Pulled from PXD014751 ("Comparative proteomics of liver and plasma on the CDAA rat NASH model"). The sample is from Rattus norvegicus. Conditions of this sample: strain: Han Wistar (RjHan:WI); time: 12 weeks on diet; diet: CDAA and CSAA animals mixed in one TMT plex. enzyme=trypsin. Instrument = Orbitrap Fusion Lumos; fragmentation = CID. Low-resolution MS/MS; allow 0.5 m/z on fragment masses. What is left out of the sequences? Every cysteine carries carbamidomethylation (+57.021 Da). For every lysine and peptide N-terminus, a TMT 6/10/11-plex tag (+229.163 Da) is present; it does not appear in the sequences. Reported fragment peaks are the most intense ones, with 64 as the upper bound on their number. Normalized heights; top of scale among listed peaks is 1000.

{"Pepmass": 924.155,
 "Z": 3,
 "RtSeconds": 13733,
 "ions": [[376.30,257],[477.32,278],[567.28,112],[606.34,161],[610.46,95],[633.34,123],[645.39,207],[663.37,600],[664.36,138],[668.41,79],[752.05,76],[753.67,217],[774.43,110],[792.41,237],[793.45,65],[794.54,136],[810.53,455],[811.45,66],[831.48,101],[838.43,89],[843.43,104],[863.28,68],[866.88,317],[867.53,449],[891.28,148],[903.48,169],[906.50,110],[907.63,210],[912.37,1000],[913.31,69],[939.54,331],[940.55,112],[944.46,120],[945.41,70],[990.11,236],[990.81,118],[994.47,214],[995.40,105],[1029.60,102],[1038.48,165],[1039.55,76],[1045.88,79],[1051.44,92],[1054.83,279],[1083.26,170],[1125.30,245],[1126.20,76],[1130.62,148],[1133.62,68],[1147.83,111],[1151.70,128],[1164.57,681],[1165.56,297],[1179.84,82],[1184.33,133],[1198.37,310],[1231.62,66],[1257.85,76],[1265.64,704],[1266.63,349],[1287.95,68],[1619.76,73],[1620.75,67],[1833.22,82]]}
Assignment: DGNDYSLGLTPTGVLVFEGETK (99%)
Mods: only the fixed ones; Molecular formula: C118[13C]8H198N26[15N]2O41; Calculated monoisotopic mass: 2769.4478 Da; Matched intensity: 66%; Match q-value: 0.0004; Residues the ladder does not order: D1-L7, P11-V14
Fragment ions: y1 = 376.30 | y2 = 477.32 | y3 = 606.34 | y4 = 663.37 | y5 = 792.41 | y6 = 939.54 | y7 = 1038.48 | y8 = 1151.70 | y12++ = 753.67 | b7 = 994.47 | b8 = 1051.44 | b9 = 1164.57 | b10 = 1265.64 | b10++ = 633.34 | b14 = 1619.76 | b14++ = 810.53 | b15++ = 866.88 | b17++ = 990.11 | b18++ = 1054.83 | b19++ = 1083.26 | b20++ = 1147.83 | b21++ = 1198.37 | y4-H2O = 645.39 | y5-H2O = 774.43 | y8-H2O = 1133.62 | b6-H2O = 863.28 | b13-H2O++ = 752.05 | b16-H2O++ = 907.63 | y4 isotope = 664.36 | y5 isotope = 793.45 | y6 isotope = 940.55 | b7 isotope = 995.40 | y7 isotope = 1039.55 | b9 isotope = 1165.56 | b10 isotope = 1266.63 | b14 isotope = 1620.75